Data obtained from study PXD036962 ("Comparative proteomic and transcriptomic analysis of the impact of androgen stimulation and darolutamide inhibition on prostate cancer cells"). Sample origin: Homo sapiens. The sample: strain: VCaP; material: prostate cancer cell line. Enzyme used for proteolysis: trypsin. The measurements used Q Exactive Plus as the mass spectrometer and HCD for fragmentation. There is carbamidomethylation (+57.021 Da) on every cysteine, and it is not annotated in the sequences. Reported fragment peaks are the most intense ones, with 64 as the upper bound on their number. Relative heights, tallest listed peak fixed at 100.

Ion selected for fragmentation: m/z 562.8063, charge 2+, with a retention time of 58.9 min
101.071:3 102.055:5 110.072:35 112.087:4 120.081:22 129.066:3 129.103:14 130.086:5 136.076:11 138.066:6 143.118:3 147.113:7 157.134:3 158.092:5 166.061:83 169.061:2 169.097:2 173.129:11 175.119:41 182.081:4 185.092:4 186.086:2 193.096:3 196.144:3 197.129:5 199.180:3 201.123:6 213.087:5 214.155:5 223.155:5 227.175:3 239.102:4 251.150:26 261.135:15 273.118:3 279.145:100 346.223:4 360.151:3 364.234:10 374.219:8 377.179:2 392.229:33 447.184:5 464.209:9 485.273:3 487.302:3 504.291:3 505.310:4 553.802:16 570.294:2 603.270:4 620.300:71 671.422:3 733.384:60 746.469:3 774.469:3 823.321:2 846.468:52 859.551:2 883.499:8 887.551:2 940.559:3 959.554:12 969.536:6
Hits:
1. (+27.99)-HLLIGVSSDR - 90%
PTMs: formylation on the N-terminus | Formula: C48H81N15O16 | Share of listed intensity explained: 77% | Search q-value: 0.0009 | From protein: ATP synthase F(1) complex subunit gamma, mitochondrial (ATP5F1C, P36542) | Protein positions: 91-100 | Species: Homo sapiens | Measured neutral mass: 1123.598 Da
Peak assignments:
101.071 3 unassigned
102.055 5 unassigned
110.072 35 imm H
112.087 4 imm R-NH3
120.081 22 unassigned
129.066 3 unassigned
129.103 14 unassigned
130.086 5 unassigned
136.076 11 unassigned
138.066 6 a1
143.118 3 unassigned
147.113 7 unassigned
157.134 3 unassigned
158.092 5 y1-NH3
166.061 83 b1
169.061 2 unassigned
169.097 2 unassigned
173.129 11 unassigned
175.119 41 y1
182.081 4 unassigned
185.092 4 unassigned
186.086 2 unassigned
193.096 3 unassigned
196.144 3 unassigned
197.129 5 unassigned
199.180 3 int LL-CO
201.123 6 unassigned
213.087 5 unassigned
214.155 5 unassigned
223.155 5 unassigned
227.175 3 int LL
239.102 4 unassigned
251.150 26 a2
261.135 15 b2-H2O
273.118 3 y2-NH3
279.145 100 b2
346.223 4 unassigned
360.151 3 y3-NH3
364.234 10 a3
374.219 8 b3-H2O
377.179 2 y3
392.229 33 b3
447.184 5 y4-NH3
464.209 9 y4
485.273 3 unassigned
487.302 3 b4-H2O
504.291 3 unassigned
505.310 4 b4
553.802 16 parent-H2O^2+
570.294 2 unassigned
603.270 4 y6-NH3
620.300 71 y6
671.422 3 unassigned
733.384 60 y7
746.469 3 unassigned
774.469 3 unassigned
823.321 2 unassigned
846.468 52 y8
859.551 2 unassigned
883.499 8 unassigned
887.551 2 unassigned
940.559 3 unassigned
959.554 12 y9
969.536 6 unassigned